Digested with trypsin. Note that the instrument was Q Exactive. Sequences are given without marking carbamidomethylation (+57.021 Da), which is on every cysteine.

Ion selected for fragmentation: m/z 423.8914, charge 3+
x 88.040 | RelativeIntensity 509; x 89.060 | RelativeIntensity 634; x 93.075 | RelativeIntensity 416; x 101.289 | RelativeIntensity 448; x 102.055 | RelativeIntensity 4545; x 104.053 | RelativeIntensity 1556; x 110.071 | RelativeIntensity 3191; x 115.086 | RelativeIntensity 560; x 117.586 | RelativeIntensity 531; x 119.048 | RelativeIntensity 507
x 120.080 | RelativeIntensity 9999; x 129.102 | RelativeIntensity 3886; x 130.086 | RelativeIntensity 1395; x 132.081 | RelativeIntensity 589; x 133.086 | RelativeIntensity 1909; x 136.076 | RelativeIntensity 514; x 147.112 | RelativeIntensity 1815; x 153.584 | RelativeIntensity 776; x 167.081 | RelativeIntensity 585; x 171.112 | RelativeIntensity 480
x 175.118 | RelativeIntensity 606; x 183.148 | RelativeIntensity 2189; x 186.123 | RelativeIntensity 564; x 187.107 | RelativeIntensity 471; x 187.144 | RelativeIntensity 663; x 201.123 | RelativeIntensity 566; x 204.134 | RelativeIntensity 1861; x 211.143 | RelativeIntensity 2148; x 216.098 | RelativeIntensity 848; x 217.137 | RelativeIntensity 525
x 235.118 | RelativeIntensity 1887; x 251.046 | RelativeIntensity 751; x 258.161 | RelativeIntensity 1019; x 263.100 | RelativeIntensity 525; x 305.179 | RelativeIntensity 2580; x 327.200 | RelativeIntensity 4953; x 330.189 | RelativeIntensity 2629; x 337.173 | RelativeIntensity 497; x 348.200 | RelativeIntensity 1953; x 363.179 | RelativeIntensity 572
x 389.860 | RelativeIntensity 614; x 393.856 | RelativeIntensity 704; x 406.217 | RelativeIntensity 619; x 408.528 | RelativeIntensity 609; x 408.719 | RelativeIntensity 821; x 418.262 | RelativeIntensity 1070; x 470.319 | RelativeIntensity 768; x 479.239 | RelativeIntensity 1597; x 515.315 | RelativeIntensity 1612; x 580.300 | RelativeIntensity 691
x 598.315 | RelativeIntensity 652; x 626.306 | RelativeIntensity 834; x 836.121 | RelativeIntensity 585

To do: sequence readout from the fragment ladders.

The precursor at m/z 423.8914, charge 3+, has a neutral mass of 1268.652 Da.

y series, read from the C-terminus, beginning at water plus a proton (19.018):
y1 147.112: +128.094 = K
y2 204.134: +57.022 = G
y3 305.179: +101.045 = T
y4 418.262: +113.083 = L/I
y5 515.315: +97.053 = P
Last y ion to whole peptide (MH+): 754.34 = a stretch that the mass alone does not identify

From the N-terminus, the b series, with one proton (1.007) as its origin:
b2 235.118: +234.111 = a gap that fits A + Y, or F + S, or H + P (order open)
b3 348.200: +113.082 = L/I
b4 479.239: +131.039 = M
b5 626.306: +147.067 = F

From b 626.306, y 515.315 and the neutral mass: 129.05 = E

Result: [234.111 Da]LMFEPLTGK, incomplete where a mass is shown. L stands for leucine or isoleucine, which have the same mass.

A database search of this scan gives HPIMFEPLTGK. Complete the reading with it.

The gap of 234.111 is HP, calculated 234.112.
Whole peptide: calculated 1268.659 Da, measured 1268.652.

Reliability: confident
What each peak is:
147.112  y(1)
204.134  y(2)
305.179  y(3)
418.262  y(4)
515.315  y(5)
258.161  y(5)(2+)
235.118  b(2)
348.200  b(3)
479.239  b(4)
626.306  b(5)
129.102  y(1)-H2O
130.086  y(1)-NH3
186.123  y(2)-H2O
187.107  y(2)-NH3
201.123  y(4)-NH3(2+)
330.189  b(3)-H2O
598.315  a(5)
183.148  int(PI-CO)
211.143  int(PI)
102.055  E immonium
104.053  M immonium
110.071  H immonium
120.080  F immonium